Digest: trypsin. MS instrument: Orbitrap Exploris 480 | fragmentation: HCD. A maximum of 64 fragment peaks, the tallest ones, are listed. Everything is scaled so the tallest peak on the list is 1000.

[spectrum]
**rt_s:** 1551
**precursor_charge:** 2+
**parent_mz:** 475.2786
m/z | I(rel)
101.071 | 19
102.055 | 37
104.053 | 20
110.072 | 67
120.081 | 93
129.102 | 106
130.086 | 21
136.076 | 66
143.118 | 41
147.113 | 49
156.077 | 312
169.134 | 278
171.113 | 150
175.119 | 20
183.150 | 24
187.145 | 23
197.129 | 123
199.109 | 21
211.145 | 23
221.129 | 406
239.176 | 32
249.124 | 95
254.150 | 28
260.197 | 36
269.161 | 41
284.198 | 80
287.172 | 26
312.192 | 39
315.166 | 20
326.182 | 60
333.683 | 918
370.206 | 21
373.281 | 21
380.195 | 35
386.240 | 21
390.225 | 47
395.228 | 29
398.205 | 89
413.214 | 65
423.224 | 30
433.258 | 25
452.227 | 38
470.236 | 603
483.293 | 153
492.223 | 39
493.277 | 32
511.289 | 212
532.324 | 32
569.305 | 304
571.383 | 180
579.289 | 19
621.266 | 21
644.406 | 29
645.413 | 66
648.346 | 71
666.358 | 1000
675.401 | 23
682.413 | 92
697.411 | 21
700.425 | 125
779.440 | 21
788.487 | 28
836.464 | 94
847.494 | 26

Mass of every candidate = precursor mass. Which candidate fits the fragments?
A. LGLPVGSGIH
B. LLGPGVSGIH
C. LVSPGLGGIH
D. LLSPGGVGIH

Option A. Matched b and y ion counts: 13 for A, 9 for B, 4 for C and 4 for D.

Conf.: secure, 99%
Explained peaks: y1+ 156.077, y2+ 269.161, y3+ 326.182, y4+ 413.214, y5+ 470.236, y6+ 569.305, y7+ 666.358, y7++ 333.683, y8+ 779.440, y8++ 390.225, y9+ 836.464, b2+ 171.113, b3+ 284.198, y5-H2O+ 452.227, y7-H2O+ 648.346, a2+ 143.118, int(PV-CO) 169.134, int(LP-CO) 183.150, int(PV) 197.129, int(LP) 211.145, int(PVG) 254.150, int(GSGI) 315.166, int(PVGSG) 398.205, int(PVGSGI) 511.289, immonium H 110.072